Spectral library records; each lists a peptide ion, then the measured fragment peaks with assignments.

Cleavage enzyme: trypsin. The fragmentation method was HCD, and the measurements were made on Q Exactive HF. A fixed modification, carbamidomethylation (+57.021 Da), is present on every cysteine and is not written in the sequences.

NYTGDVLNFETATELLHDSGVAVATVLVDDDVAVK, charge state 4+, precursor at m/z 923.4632
120.081 [13] [immonium F],
129.102 [13] [y1-H2O+],
130.086 [19] [y1-NH3+],
136.075 [37] [immonium Y],
143.117 [17] [int VA-CO],
146.060 [9],
147.112 [34] [y1+],
155.081 [8] [int TA-H2O],
171.112 [24] [int VA],
173.092 [7] [int TA],
173.128 [15] [int TV-CO],
185.164 [22] [int VL-CO],
201.123 [13] [int TV],
213.159 [13] [int VL],
228.133 [10] [int LN],
233.091 [11],
246.180 [16] [y2+],
250.118 [100] [a2+],
254.149 [30],
261.086 [10] [b2-NH3+],
272.124 [6] [int GDV],
272.155 [6],
274.102 [15] [int TGD],
278.112 [52] [b2+],
317.217 [32] [y3+],
325.186 [10],
330.128 [7] [int VDD],
346.086 [9] [int DDD],
373.170 [9] [int TGDV],
379.161 [13] [b3+],
401.167 [6] [int DDVA],
416.285 [17] [y4+],
445.155 [19] [int VDDD],
516.188 [18],
531.314 [12] [y5+],
551.206 [10] [b5+],
558.238 [9],
615.258 [18],
633.250 [9] [b6-NH3+],
646.341 [16] [y6+],
650.272 [12] [b6+],
728.339 [11],
746.337 [7] [b7-NH3+],
761.365 [59] [y7+],
763.360 [12] [b7+],
860.434 [90] [y8+],
877.401 [6] [b8+],
973.516 [91] [y9+],
1023.506 [8],
1024.486 [7],
1072.591 [16] [y10+],
1080.497 [9] [b20-H2O++],
1089.501 [8] [b20++],
1125.539 [7],
1130.525 [7] [b21-NH3++],
1139.028 [8] [b21++],
1165.546 [7] [b22-H2O++],
1173.634 [17] [y11+],
1174.602 [14],
1175.054 [18],
1175.571 [13],
1195.591 [6],
1244.669 [9] [y12+],
1325.656 [7]
Assignment confidence: 0.99

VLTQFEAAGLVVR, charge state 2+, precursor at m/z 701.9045
101.071 [20] [immonium Q],
102.055 [11] [immonium E],
110.071 [7],
119.081 [29],
120.080 [38] [immonium F],
129.066 [6] [int AG],
129.102 [26],
130.086 [8],
136.075 [38],
143.117 [18],
147.112 [13],
157.133 [6],
158.092 [7] [y1-NH3+],
167.092 [6],
169.097 [7],
169.133 [7],
173.128 [17],
175.118 [39] [y1+],
183.112 [12],
185.129 [6],
185.164 [87] [a2+],
187.143 [8] [int LT-CO],
195.076 [15],
197.127 [16] [int LT-H2O],
199.180 [6],
201.123 [18],
212.102 [13] [int TQ-H2O],
213.159 [69] [b2+],
215.138 [44] [int LT],
225.124 [9],
227.102 [15],
230.112 [59] [int TQ],
243.132 [11],
262.137 [7],
274.186 [11] [y2+],
277.117 [8] [int FE],
292.159 [10],
296.194 [10] [b3-H2O+],
298.138 [10],
312.153 [14],
313.222 [7],
314.205 [11] [b3+],
325.186 [7],
330.164 [7],
369.185 [7],
373.254 [11] [y3+],
377.180 [6] [int TQF],
388.148 [7],
424.258 [6] [b4-H2O+],
446.263 [7],
536.301 [11] [y10-H2O++],
543.360 [32] [y5+],
614.396 [34] [y6+],
672.353 [15],
685.433 [56] [y7+],
759.383 [19],
814.475 [72] [y8+],
872.468 [7],
959.501 [17],
961.543 [100] [y9+],
1072.576 [13] [y10-NH3+],
1089.599 [22] [y10+],
1159.617 [6],
1190.648 [38] [y11+]
Assignment confidence: 0.99